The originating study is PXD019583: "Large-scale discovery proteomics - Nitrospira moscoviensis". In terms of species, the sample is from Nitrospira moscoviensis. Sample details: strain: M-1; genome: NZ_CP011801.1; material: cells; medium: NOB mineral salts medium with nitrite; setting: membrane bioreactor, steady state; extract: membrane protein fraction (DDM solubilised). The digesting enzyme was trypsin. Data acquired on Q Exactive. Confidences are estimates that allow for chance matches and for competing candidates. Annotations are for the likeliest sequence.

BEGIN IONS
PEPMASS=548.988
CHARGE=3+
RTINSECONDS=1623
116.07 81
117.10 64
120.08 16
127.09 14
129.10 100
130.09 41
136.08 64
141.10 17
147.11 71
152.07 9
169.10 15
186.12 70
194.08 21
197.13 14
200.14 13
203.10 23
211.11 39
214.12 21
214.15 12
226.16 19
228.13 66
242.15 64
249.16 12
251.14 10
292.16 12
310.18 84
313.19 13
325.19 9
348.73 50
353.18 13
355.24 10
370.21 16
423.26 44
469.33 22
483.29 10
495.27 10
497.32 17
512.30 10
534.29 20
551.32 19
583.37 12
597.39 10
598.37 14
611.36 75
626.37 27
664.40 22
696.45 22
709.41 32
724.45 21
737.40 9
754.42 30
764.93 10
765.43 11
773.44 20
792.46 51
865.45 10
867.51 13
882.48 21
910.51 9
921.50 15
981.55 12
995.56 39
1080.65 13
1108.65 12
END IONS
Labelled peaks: 147.11 y1 +K, 310.18 y2 +Y, 423.26 y3 +L, 551.32 y4 +Q, 664.40 y5 +L, 792.46 y7 +GA, 921.50 y8 +E, 709.41 y12 2+, 773.44 y13 2+ +Q, 228.13 b2 +VQ, 497.32 b4 +IR, 249.16 b4 2+, 611.36 b5 +N, 724.45 b6 +I, 910.51 b8 +EG, 981.55 b9 +A, 129.10 y1-H2O, 130.09 y1-NH3, 292.16 y2-H2O, 534.29 y4-NH3, 764.93 y13-NH3 2+, 211.11 b2-NH3, 200.14 a2, 469.33 a4, 583.37 a5, 696.45 a6, 214.15 int. QI-CO, 242.15 int. QI, 313.19 int. ALQ, 355.24 int. LQL, 370.21 int. GALQ, 512.30 int. QIRN, 136.08 Imm-Y, 765.43 y13-NH3 2+ isotope
Suggested sequence: VQIRNIEGALQLYK
Certainty: very high, 99%
Modified residues: none
Formula: C74H125N21O21
Intensity explained: 61%
Cleavages seen: 12 of 13
Taxon: Nitrospira moscoviensis